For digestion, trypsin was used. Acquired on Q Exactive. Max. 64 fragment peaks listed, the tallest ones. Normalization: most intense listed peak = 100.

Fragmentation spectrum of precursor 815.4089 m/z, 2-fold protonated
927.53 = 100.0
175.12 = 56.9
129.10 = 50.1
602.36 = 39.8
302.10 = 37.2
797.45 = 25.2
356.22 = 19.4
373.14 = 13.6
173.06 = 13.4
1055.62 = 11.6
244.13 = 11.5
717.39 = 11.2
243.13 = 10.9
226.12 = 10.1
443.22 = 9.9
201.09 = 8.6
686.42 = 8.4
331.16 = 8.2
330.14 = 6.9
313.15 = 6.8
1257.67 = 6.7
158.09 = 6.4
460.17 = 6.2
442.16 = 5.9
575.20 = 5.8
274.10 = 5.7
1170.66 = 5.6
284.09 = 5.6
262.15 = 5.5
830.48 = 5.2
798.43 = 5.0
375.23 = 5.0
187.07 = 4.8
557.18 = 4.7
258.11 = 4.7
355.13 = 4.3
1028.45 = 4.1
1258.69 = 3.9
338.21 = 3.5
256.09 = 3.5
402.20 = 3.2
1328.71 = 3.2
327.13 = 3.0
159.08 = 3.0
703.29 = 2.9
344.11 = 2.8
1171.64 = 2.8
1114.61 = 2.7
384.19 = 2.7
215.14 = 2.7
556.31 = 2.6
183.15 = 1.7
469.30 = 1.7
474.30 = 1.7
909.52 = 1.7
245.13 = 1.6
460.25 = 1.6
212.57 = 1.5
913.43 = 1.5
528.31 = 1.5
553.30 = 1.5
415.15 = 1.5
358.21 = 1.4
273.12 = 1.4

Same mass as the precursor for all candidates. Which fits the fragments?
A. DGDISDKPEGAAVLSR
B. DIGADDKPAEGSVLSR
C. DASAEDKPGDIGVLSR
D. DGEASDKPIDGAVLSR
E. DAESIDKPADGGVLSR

D, that is, DGEASDKPIDGAVLSR. The counts of b and y ions that match are 5 for A, 4 for B, 6 for C, 21 for D and 6 for E.

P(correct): 0.99
Ions assigned:
175.12,y1
262.15,y2
375.23,y3
474.30,y4
602.36,y6
717.39,y7
830.48,y8
927.53,y9
1055.62,y10
528.31,y10(2+)
1170.66,y11
1257.67,y12
1328.71,y13
173.06,b2
302.10,b3
373.14,b4
460.17,b5
575.20,b6
703.29,b7
913.43,b9
1028.45,b10
158.09,y1-NH3
245.13,y2-NH3
358.21,y3-NH3
909.52,y9-H2O
284.09,b3-H2O
355.13,b4-H2O
442.16,b5-H2O
557.18,b6-H2O
274.10,a3
159.08,internal-AS
187.07,internal-GE
201.09,internal-EA
244.13,internal-DK
258.11,internal-GEA
313.15,internal-SDK-H2O
331.16,internal-SDK
402.20,internal-ASDK
553.30,internal-PIDGAV